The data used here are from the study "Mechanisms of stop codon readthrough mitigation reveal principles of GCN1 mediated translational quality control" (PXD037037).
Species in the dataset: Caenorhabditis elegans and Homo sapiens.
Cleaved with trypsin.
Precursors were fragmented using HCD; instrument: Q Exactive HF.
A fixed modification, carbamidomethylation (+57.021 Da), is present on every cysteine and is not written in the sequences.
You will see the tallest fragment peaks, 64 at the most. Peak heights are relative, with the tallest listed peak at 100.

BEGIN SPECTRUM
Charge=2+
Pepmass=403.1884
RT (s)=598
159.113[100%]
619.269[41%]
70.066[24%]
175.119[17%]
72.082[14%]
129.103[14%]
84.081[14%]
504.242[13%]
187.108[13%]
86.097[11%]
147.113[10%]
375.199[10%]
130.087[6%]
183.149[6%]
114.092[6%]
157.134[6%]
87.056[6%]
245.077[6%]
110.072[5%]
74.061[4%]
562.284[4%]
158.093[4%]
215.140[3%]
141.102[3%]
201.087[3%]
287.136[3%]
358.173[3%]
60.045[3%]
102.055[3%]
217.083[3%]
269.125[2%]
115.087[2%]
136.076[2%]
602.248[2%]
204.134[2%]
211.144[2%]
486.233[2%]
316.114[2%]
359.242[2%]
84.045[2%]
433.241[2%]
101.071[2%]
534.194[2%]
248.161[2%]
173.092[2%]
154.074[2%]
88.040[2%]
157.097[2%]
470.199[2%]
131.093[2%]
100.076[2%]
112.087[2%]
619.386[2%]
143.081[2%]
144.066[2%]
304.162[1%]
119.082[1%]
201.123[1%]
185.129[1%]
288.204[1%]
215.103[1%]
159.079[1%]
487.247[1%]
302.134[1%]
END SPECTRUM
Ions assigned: [(60.045, "a1"), (72.082, "imm V"), (84.045, "imm E-18"), (88.040, "imm D"), (102.055, "imm E"), (112.087, "imm R-17"), (158.093, "y1-17"), (159.113, "a2"), (173.092, "internal EA-28"), (175.119, "y1"), (187.108, "b2"), (201.087, "internal EA"), (215.103, "internal VD"), (217.083, "internal DE-28"), (245.077, "internal DE"), (287.136, "y2-17"), (302.134, "b3"), (304.162, "y2"), (316.114, "internal DEA"), (358.173, "y3-17"), (375.199, "y3"), (486.233, "y4-18"), (504.242, "y4"), (602.248, "y5-17"), (619.269, "y5")]
Best hit: SVDEAER, probability 99%
Mods: none; Molecular formula: C31H52N10O15; Error: +1.1 ppm; Matched intensity: 60%; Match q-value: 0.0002; Order not shown by the fragments: S1-V2